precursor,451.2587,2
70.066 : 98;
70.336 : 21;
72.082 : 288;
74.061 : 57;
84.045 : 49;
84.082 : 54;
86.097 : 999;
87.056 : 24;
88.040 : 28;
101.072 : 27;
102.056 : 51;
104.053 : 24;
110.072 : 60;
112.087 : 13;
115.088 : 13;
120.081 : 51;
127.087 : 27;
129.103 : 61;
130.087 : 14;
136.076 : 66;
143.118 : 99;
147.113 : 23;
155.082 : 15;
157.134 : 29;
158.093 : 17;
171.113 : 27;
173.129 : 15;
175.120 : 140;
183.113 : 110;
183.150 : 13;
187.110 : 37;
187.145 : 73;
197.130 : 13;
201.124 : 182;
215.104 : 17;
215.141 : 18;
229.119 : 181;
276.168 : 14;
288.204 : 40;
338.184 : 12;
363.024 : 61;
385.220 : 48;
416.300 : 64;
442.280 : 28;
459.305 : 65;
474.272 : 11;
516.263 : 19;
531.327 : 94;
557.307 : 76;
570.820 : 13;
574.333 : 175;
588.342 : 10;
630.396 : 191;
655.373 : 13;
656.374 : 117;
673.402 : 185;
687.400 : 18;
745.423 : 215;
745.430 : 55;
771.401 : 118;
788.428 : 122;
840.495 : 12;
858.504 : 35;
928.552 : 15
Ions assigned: 72.082 = immonium V | 86.097 = immonium L/I | 88.040 = immonium D | 112.087 = immonium R-NH3 | 158.093 = y1-NH3 | 175.120 = y1 | 187.110 = int. DV-CO | 201.124 = a2 | 215.104 = int. DV | 229.119 = b2 | 288.204 = y2 | 442.280 = y3-NH3 | 459.305 = y3 | 557.307 = y4-NH3 | 574.333 = y4 | 656.374 = y5-NH3 | 673.402 = y5 | 771.401 = y6-NH3 | 788.428 = y6
Proposed peptides:
  LDVDK(carb)LR (prob. 0.90)
PTMs: carbamylation on K5; Molecular formula: C38H68N12O13; Monoisotopic mass: 900.5029 Da; Explained intensity: 58%; Cleavages seen: 6 of 6; From protein: Serine--tRNA ligase (serS, A0A7H8UIK7); Residues: 25-31

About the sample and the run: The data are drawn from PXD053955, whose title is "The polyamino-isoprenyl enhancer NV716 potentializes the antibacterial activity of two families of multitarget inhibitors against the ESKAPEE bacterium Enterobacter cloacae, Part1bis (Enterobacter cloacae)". The sample under study is from Enterobacter cloacae. Proteins were digested with trypsin. Instrument used: Q Exactive Plus. Fragments with a clear isotope pattern were recalculated as singly charged ions.